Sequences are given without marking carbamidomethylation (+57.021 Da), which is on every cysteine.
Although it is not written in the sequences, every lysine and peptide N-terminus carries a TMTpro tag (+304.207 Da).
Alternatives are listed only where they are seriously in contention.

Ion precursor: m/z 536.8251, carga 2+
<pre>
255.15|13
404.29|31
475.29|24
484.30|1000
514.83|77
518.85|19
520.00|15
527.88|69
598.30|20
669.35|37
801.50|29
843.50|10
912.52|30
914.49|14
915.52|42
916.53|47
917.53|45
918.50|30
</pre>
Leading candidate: VAPGATPR 65%
Precursor neutral mass: 1071.636 Da
Ion assignments: y6 598.30 | y7 669.35 | b1 404.29 | b2 475.29 | b6 801.50 | y2-NH3 255.15 | y5-NH3 484.30 | prec-H2O++ 527.88

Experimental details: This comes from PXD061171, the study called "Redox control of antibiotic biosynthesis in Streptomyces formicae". This sample is of Streptomyces formicae origin. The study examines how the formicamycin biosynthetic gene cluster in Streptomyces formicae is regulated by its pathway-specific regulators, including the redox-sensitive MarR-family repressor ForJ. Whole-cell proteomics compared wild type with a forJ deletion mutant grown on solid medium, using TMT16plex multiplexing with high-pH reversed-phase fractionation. Experimental condition: material: whole-cell biomass; medium: SFM agar; time: 5 days growth. The peptides result from digestion with trypsin. The peptide ions were fragmented by CID; the mass spectrometer was Orbitrap Eclipse. Fragment tolerance: 0.5 m/z.